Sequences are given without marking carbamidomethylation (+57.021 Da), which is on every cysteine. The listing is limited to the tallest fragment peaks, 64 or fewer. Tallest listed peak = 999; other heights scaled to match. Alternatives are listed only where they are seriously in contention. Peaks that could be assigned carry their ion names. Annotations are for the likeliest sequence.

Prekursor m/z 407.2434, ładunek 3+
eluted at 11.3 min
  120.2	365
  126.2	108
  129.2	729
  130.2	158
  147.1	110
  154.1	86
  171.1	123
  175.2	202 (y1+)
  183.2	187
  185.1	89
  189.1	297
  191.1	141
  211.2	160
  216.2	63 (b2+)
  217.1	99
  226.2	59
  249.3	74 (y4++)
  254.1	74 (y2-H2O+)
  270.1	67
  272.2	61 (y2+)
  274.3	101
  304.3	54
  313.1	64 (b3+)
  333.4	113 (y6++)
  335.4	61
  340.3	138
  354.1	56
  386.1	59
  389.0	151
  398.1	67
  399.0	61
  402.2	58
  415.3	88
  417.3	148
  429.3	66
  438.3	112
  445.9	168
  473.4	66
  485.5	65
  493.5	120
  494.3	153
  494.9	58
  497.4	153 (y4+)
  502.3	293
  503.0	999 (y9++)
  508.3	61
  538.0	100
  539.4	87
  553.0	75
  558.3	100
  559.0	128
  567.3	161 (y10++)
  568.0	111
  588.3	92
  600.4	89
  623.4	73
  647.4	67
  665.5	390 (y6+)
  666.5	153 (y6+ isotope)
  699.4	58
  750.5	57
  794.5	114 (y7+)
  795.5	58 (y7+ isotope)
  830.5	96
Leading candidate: SKPLEPAPKPR (high)
Mods: none | Chemical formula: C55H94N16O15 | Monoisotopic mass: 1218.7085 Da | Precursor error: -0.1 ppm | Cleavages seen: 8 of 10 | Species: Exaiptasia diaphana | Order not shown by the fragments: P6-A7, P8-K9

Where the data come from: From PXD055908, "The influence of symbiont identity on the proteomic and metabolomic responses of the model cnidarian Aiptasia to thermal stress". The sample originates from Exaiptasia diaphana. Experimental condition: material: host tissue fraction (symbionts removed). Digestion was done with trypsin. Instrument and fragmentation method: Orbitrap Fusion Lumos, HCD. Expect fragment mass errors of up to 0.5 m/z.